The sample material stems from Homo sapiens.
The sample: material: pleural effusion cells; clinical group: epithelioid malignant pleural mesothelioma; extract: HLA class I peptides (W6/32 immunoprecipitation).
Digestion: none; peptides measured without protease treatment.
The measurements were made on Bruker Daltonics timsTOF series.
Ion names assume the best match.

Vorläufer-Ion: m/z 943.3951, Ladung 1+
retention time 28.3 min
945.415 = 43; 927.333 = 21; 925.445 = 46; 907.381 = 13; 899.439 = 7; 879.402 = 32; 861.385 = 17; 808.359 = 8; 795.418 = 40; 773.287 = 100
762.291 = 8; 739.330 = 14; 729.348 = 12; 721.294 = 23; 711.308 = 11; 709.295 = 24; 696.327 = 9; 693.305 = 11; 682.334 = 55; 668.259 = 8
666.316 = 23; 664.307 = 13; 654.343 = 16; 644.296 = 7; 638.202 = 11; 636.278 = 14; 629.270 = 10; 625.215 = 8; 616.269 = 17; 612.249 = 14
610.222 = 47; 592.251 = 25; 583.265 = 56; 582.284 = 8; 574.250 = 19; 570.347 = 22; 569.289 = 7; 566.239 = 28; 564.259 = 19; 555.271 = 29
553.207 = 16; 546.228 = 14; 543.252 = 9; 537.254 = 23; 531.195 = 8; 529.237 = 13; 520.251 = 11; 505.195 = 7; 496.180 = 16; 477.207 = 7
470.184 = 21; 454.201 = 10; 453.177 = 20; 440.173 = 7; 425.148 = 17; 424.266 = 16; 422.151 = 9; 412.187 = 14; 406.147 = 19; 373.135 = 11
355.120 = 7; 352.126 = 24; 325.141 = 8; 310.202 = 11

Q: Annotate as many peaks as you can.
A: y2 +M(+15.99)W at 352.126, y4 +GS at 496.180, y5 +G at 553.207, y6 +G at 610.222, y7 +Y at 773.287, b7 at 592.251, b8 +M(+15.99) at 739.330, y6-64 at 546.228, y7-64 at 709.295, y8-64 at 808.359, b7-18 at 574.250, b8-18 at 721.294, a8 at 711.308, parent-64 at 879.402

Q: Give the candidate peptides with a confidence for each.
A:
- AVYGGGSM(+15.99)W (very high, 99%)

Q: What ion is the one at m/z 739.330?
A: m/z 739.330 represents b8, namely the first 8 residues (AVYGGGSM), charge 1+.